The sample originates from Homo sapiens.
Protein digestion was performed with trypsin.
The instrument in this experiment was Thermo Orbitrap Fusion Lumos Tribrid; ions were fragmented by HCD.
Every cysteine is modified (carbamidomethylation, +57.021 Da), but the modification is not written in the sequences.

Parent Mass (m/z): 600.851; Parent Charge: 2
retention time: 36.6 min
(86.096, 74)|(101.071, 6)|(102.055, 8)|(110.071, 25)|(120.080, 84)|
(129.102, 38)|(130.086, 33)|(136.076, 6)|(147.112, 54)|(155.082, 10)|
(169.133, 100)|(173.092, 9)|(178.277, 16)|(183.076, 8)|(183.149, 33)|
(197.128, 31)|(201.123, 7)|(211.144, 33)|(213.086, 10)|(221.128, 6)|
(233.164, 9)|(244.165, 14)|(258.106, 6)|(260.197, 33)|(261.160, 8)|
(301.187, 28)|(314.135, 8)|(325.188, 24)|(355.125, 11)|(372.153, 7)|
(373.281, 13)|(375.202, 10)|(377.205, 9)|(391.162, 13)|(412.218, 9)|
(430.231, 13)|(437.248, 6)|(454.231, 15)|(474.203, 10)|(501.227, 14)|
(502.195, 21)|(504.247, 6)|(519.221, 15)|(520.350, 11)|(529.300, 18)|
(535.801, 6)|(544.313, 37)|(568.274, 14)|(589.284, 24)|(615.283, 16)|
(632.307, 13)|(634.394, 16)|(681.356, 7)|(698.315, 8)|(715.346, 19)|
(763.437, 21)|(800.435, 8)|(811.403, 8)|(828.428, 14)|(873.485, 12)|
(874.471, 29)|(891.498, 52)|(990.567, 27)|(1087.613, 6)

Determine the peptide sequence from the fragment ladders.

The precursor at m/z 600.851 with charge 2+ has a neutral mass of 1199.687 Da.

y-ion ladder, read starting at the C-terminus, from H2O plus a proton (19.018):
y1 147.112: +128.094 = K
y2 260.197: +113.085 = L/I
y3 373.281: +113.084 = L/I
y4 520.350: +147.069 = F
y5 634.394: +114.044 = N
y6 763.437: +129.043 = E
y7 891.498: +128.061 = Q
y8 990.567: +99.069 = V
y9 1087.613: +97.046 = P
From: last y ion; to: whole peptide (MH+); difference: 113.08 = L/I

Stepping through the b ions from the N-terminus, beginning from a proton (1.007):
b2 211.144: +210.137 = a mass that would fit L/I + P
b ion 681.356: +470.212 = a gap of unknown composition
b ion 828.428: +147.072 = F
From the final b ion to the full peptide (MH+, water subtracted): 354.26 = a gap of unknown composition

The match is LPVQENFLLK (calculated mass 1199.691 Da). Caveat: nothing in these steps tells L from I.

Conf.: very strong, 99%
What each peak is: 86.096 [immonium L/I], 101.071 [immonium Q], 102.055 [immonium E], 120.080 [immonium F], 129.102 [y1-18], 130.086 [y1-17], 147.112 [y1], 169.133 [int. PV-28], 183.149 [a2], 197.128 [int. PV], 211.144 [b2], 233.164 [int. FL-28], 260.197 [y2], 261.160 [int. FL], 325.188 [int. PVQ], 372.153 [int. QEN], 373.281 [y3], 375.202 [int. NFL], 391.162 [int. ENF], 437.248 [y7-18^2+], 454.231 [int. PVQE], 504.247 [int. ENFL], 519.221 [int. QENF], 520.350 [y4], 535.801 [y9-17^2+], 544.313 [y9^2+], 568.274 [int. PVQEN], 634.394 [y5], 681.356 [b6], 715.346 [int. PVQENF], 763.437 [y6], 800.435 [a7], 811.403 [b7-17], 828.428 [b7], 873.485 [y7-18], 874.471 [y7-17], 891.498 [y7], 990.567 [y8], 1087.613 [y9]